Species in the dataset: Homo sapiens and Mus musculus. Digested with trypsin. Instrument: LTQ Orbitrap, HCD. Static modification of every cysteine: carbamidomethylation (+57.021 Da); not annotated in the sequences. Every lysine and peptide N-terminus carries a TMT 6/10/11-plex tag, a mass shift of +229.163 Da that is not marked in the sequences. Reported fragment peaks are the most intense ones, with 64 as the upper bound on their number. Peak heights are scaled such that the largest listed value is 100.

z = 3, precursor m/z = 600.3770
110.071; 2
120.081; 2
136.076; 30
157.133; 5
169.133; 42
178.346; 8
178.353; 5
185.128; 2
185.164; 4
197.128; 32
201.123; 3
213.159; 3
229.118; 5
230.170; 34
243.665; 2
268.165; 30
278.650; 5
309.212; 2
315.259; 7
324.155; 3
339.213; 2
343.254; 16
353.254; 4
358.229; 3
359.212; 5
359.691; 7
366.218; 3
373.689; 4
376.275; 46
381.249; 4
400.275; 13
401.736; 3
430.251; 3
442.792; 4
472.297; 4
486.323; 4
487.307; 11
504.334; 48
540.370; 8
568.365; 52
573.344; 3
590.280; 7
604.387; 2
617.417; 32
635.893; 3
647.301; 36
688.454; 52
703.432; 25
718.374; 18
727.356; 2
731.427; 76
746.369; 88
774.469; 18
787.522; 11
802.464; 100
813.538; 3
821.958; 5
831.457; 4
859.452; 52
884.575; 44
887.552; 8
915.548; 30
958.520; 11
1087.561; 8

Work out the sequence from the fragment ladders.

A precursor at m/z 600.3770 with charge 3+ means a neutral mass of 1798.109 Da.

y series, read from the C-terminus, starting from water plus a proton (19.018):
y1 376.275: +357.257 = K(+229.16)
y2 504.334: +128.059 = Q
y3 617.417: +113.083 = L/I
y4 688.454: +71.037 = A
y5 787.522: +99.068 = V
y6 884.575: +97.053 = P
Last y ion to whole peptide (MH+): 914.54 = residues left unassigned

b-ion ladder, read starting at the N-terminus, from a single proton (1.007):
b1 343.254: +342.247 = L/I with the terminal +229.16
b2 400.275: +57.021 = G
b4 568.365: +168.090 = a gap (could be A + P, in either order)
b5 731.427: +163.062 = Y
b6 802.464: +71.037 = A
b7 915.548: +113.084 = L/I

Reading, N- to C-terminus: LG[gap 168.090]YALPVALQK (unresolved stretches are given as masses). Each L may be isoleucine.

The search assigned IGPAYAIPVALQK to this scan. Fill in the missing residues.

- PA: calculated 168.090, observed 168.090
Total: 1798.112 Da calculated, 1798.109 Da from the precursor.

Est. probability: 99%
Assigned peaks: 136.076 [Imm-Y], 157.133 [int. AI-CO], 169.133 [int. PV-CO], 185.128 [int. AI], 197.128 [int. PV], 230.170 [tag ion], 268.165 [int. PVA], 309.212 [y3²⁺], 315.259 [a1], 343.254 [b1], 376.275 [y1], 381.249 [int. AIPV], 400.275 [b2], 442.792 [y6²⁺], 486.323 [y2-H2O], 487.307 [y2-NH3], 504.334 [y2], 540.370 [a4], 568.365 [b4], 617.417 [y3], 688.454 [y4], 703.432 [a5], 731.427 [b5], 774.469 [a6], 787.522 [y5], 802.464 [b6], 884.575 [y6], 887.552 [a7], 915.548 [b7]